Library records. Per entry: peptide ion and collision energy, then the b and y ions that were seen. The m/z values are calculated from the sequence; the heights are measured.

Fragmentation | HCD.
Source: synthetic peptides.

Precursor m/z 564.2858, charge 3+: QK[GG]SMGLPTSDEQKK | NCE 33
1102.5739|20 [y10]; 932.4683|640 [y8]; 835.4156|550 [y7];
759.3818|190 [b6]; 734.3679|470 [y6]; 660.8268|20 [y12²⁺];
647.3359|90 [y5]; 646.2977|110 [b5]; 589.2762|10 [b4];
532.3090|80 [y4]; 466.7378|1000 [y8²⁺]; 458.2358|60 [b3];
418.2114|40 [y7²⁺]; 403.2664|60 [y3]; 380.1945|10 [b6²⁺];
371.2037|30 [b2]; 367.6876|30 [y6²⁺]; 275.2078|80 [y2];
147.1128|80 [y1]

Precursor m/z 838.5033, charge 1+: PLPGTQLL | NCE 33
741.4505|80 [y7]; 707.4086|50 [b7]; 628.3665|1000 [y6];
594.3246|70 [b6]; 466.2660|30 [b5]; 373.2445|40 [y3];
308.1969|20 [b3]; 245.1860|30 [y2]; 211.1441|120 [b2];
132.1019|30 [y1]

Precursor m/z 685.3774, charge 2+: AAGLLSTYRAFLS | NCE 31
1227.6732|90 [y11]; 1170.6517|30 [y10]; 1151.6207|170 [b11];
1057.5676|700 [y9]; 1004.5524|100 [b10]; 944.4836|1000 [y8];
933.5153|50 [b9]; 857.4516|210 [y7]; 756.4039|150 [y6];
593.3406|50 [y5]; 513.3031|30 [b6]; 502.7798|40 [b10²⁺];
426.2711|110 [b5]; 313.1870|430 [b4]; 219.1339|100 [y2];
200.1030|430 [b3]; 143.0815|130 [b2]

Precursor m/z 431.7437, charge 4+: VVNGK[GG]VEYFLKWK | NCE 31
1112.6139|360 [y8]; 1013.5455|520 [y7]; 884.5029|680 [y6];
763.4117|280 [y11²⁺]; 721.4396|810 [y5]; 706.3903|1000 [y10²⁺];
677.8795|420 [y9²⁺]; 612.3464|110 [b5]; 574.3712|990 [y4];
556.8106|890 [y8²⁺]; 542.2997|90 [y12³⁺]; 509.2769|70 [y11³⁺];
507.2764|330 [y7²⁺]; 471.2626|310 [y10³⁺]; 461.2871|760 [y3];
452.2554|180 [y9³⁺]; 442.7551|420 [y6²⁺]; 370.2085|70 [b4];
361.2234|260 [y5²⁺]; 333.1921|850 [y2]; 287.6892|70 [y4²⁺];
199.1441|700 [b2]; 147.1128|320 [y1]

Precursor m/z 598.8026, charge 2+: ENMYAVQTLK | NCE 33
1067.5554|20 [y9]; 953.5125|210 [y8]; 822.4720|620 [y7];
659.4086|1000 [y6]; 588.3715|470 [y5]; 489.3031|280 [y4];
411.7396|20 [y7²⁺]; 375.1333|110 [b3]; 361.2445|300 [y3];
260.1969|120 [y2]; 244.0928|610 [b2]; 147.1128|150 [y1]

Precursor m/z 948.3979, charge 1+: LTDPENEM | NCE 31
799.3469|170 [b7]; 734.2662|160 [y6]; 619.2392|1000 [y5];
556.2613|260 [b5]; 393.1439|270 [y3]; 330.1660|140 [b3]